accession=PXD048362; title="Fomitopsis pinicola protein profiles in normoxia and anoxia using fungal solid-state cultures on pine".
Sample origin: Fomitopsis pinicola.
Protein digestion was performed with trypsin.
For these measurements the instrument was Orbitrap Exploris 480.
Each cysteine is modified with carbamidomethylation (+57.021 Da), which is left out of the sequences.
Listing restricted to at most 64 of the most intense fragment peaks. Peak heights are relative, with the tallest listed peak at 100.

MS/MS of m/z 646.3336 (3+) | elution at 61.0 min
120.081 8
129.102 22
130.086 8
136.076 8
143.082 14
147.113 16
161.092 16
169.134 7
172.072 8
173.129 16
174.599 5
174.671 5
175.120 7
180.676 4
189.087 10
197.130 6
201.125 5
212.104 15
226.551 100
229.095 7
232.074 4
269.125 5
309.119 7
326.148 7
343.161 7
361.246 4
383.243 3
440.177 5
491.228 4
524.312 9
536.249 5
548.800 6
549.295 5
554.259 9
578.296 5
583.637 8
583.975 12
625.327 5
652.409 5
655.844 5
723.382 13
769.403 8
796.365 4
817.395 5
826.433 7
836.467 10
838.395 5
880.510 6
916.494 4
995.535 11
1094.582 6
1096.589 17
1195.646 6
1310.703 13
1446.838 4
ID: STPNGGIDVTDDLKYTIK
Certainty: high
Chemical formula: C84H137N21O31 | Calculated monoisotopic mass: 1935.9789 Da | Error: +0.0 ppm | Bonds covered: 13 of 17 | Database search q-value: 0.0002 | Observed mass: 1935.979 Da
Ion assignments:
- 129.102: y1-H2O
- 130.086: y1-NH3
- 136.076: imm. Y
- 147.113: y1
- 161.092: a2
- 189.087: b2
- 229.095: internal NGG
- 269.125: internal PNG
- 326.148: internal PNGG
- 343.161: internal GGID
- 361.246: y3
- 383.243: y6++
- 440.177: b5-NH3
- 524.312: y4
- 548.800: y9++
- 554.259: internal PNGGID
- 652.409: y5
- 655.844: y11++
- 769.403: y14++
- 826.433: y15++
- 880.510: y7
- 995.535: y8
- 1096.589: y9
- 1195.646: y10
- 1310.703: y11